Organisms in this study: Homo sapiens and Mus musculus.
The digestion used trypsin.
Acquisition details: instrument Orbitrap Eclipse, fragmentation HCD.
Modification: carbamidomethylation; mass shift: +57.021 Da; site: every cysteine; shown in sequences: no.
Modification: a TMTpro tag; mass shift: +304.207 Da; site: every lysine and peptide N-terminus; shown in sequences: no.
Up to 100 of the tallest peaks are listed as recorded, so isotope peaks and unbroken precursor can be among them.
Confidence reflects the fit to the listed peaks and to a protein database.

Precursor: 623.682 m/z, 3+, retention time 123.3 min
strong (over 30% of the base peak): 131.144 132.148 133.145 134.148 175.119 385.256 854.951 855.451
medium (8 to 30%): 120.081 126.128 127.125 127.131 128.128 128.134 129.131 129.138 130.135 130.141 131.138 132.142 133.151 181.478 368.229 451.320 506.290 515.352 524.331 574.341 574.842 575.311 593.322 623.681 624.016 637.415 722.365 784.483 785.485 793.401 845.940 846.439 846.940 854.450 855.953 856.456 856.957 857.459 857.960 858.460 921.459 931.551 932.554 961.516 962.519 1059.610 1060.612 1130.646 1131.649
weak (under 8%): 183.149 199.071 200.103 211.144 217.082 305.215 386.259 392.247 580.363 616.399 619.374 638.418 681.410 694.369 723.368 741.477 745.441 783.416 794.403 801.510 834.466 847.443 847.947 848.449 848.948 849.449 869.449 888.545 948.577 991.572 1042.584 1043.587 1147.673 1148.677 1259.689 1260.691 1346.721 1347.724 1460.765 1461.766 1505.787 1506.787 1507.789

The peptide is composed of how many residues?
Length: 13 residues.

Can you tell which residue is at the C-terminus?
Arginine (R)

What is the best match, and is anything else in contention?
- SNSEAQFFLRPLR (confident)

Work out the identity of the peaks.
120.081 -> immonium F, 126.128 -> reporter ion, 127.125 -> reporter ion, 127.131 -> reporter ion, 128.128 -> reporter ion, 128.134 -> reporter ion, 129.131 -> reporter ion, 129.138 -> reporter ion, 130.135 -> reporter ion, 130.141 -> reporter ion, 131.138 -> reporter ion, 131.144 -> reporter ion, 132.142 -> reporter ion, 132.148 -> reporter ion, 133.145 -> reporter ion, 133.151 -> reporter ion, 134.148 -> reporter ion, 175.119 -> y1+, 183.149 -> internal PL-CO, 199.071 -> internal SE-H2O, 200.103 -> internal AQ, 211.144 -> internal PL, 217.082 -> internal SE, 305.215 -> tag ion, 368.229 -> y3-NH3+, 385.256 -> y3+, 386.259 -> y3+ isotope, 392.247 -> b1+, 506.290 -> b2+, 524.331 -> y4-NH3+, 574.341 -> y9++, 574.842 -> y9++ isotope, 575.311 -> b3-H2O+, 593.322 -> b3+, 623.681 -> p+++, 624.016 -> p+++ isotope, 637.415 -> y5-NH3+, 638.418 -> y5-NH3+ isotope, 694.369 -> a4+, 722.365 -> b4+, 723.368 -> b4+ isotope, 784.483 -> y6-NH3+, 785.485 -> y6-NH3+ isotope, 793.401 -> b5+, 794.403 -> b5+ isotope, 801.510 -> y6+, 921.459 -> b6+, 931.551 -> y7-NH3+, 932.554 -> y7-NH3+ isotope, 948.577 -> y7+, 1059.610 -> y8-NH3+, 1060.612 -> y8-NH3+ isotope, 1130.646 -> y9-NH3+, 1131.649 -> y9-NH3+ isotope, 1147.673 -> y9+, 1148.677 -> y9+ isotope, 1259.689 -> y10-NH3+, 1260.691 -> y10-NH3+ isotope, 1346.721 -> y11-NH3+, 1347.724 -> y11-NH3+ isotope, 1460.765 -> y12-NH3+, 1461.766 -> y12-NH3+ isotope

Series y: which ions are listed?
y1, y3, y6, y7 and y9.

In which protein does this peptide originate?
Contactin-associated protein 1 (Cntnap1, O54991, Mus musculus), residues 766 to 778.

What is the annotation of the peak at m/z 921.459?
m/z 921.459 is b6+: the first 6 residues (SNSEAQ), charge 1+.

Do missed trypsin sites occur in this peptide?
None were missed.